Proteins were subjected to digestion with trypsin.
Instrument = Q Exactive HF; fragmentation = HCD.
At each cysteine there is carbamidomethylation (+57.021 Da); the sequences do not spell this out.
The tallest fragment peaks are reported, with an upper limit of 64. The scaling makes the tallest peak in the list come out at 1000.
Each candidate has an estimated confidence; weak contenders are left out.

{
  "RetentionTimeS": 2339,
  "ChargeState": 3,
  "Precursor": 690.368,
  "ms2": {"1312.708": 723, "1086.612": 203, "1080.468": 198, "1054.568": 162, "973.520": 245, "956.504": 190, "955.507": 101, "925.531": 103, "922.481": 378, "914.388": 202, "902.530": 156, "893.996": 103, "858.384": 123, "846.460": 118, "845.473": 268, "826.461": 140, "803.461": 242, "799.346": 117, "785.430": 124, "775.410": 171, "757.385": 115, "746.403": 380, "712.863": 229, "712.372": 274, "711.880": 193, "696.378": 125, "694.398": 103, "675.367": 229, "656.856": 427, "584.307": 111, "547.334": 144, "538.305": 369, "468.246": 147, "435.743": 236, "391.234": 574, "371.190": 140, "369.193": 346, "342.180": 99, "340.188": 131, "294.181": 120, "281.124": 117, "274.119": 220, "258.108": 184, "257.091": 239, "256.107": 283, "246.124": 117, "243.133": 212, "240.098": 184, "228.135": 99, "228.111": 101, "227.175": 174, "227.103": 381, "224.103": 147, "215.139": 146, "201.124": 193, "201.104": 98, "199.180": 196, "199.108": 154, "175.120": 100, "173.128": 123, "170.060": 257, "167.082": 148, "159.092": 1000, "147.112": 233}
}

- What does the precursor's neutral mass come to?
  That works out to 2068.082 Da: (m/z − 1.00728) × 3.

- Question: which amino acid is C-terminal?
  Residue: lysine (K).

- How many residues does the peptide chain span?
  Length: 17 residues.

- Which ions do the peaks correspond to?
  147.112 [y1], 159.092 [imm. W], 173.128 [internal SL-CO], 199.108 [internal PE-CO], 199.180 [internal LL-CO], 201.124 [internal SL], 215.139 [internal LE-CO], 227.103 [internal PE], 227.175 [internal LL], 228.135 [internal QV], 240.098 [internal EQ-H2O], 243.133 [internal LE], 246.124 [a2], 256.107 [b2-H2O], 258.108 [internal EQ], 274.119 [b2], 294.181 [y2], 340.188 [internal PEI], 369.193 [b3-H2O], 371.190 [internal LEQ], 391.234 [y3], 468.246 [internal LEQP], 538.305 [y4], 656.856 [y11++], 675.367 [y5], 711.880 [y12-H2O++], 712.372 [y12-NH3++], 746.403 [y6], 757.385 [b6], 845.473 [y7], 956.504 [y8-NH3], 973.520 [y8], 1086.612 [y9], 1312.708 [y11]

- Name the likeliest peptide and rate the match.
  WSLLEQPEIQVAHFPFK - secure, 99%